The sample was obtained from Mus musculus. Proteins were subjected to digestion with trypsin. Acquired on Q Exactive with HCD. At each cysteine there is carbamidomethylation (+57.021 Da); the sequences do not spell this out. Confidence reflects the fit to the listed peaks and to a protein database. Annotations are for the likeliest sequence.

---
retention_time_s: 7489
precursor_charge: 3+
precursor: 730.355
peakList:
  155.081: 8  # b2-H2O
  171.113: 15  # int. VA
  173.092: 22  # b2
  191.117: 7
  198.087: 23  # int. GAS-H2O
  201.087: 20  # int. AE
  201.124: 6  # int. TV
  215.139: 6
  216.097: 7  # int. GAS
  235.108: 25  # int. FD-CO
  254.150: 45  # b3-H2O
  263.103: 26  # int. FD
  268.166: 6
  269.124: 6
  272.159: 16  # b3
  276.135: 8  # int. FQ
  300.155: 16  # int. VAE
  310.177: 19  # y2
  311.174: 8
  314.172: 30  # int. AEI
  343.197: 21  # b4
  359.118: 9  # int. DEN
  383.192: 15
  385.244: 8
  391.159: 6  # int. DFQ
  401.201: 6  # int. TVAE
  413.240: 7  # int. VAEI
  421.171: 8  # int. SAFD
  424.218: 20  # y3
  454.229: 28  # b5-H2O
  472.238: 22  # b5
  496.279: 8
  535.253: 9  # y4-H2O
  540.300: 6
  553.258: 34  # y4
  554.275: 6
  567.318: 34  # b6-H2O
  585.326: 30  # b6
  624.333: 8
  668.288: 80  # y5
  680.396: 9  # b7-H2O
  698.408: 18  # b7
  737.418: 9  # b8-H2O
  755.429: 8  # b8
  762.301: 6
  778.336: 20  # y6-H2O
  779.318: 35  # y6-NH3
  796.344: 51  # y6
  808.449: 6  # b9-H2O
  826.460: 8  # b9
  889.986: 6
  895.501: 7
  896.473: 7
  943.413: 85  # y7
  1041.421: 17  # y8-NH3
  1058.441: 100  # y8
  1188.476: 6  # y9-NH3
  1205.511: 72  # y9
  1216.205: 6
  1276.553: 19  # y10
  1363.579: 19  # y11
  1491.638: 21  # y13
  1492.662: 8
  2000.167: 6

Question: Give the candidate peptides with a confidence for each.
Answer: ATVAEILGASAFDFQDENYK (confidence 99%)

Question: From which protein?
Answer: DNA segment, Chr 17, human D6S56E 5 (D17H6S56E-5, A0ABJ3HKP8), residues 469 to 488.

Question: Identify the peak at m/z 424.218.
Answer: For m/z 424.218, the assignment is y3: the last 3 residues (NYK), charge 1+.

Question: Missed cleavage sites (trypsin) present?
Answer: No.